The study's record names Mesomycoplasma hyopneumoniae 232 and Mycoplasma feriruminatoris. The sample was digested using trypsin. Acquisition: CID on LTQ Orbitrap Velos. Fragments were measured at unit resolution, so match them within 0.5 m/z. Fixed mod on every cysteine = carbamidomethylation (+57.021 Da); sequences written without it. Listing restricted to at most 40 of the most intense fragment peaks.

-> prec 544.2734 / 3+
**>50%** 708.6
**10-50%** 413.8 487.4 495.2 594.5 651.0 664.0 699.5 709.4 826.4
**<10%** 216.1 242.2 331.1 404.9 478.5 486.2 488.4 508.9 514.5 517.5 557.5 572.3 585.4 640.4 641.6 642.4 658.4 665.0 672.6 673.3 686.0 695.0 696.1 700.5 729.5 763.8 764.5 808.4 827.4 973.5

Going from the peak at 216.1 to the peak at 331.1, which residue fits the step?
The step is 115.0; aspartate (D) has residue mass 115.0 and matches it.

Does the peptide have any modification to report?
No modification to report.

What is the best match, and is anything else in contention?
SQDLLTFPSQEHTK (confidence 0.99)

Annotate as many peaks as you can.
216.1 -> b2; 331.1 -> b3; 413.8 -> y7^2+; 487.4 -> y8^2+; 495.2 -> b9^2+; 594.5 -> y10^2+; 640.4 -> b6-H2O; 651.0 -> y11^2+; 658.4 -> b6; 699.5 -> y12-H2O^2+; 708.6 -> y12^2+; 729.5 -> y6; 826.4 -> y7; 827.4 -> y7 13C; 973.5 -> y8

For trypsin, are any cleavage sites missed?
No missed sites.

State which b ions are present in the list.
b2, b3, b6 and b9.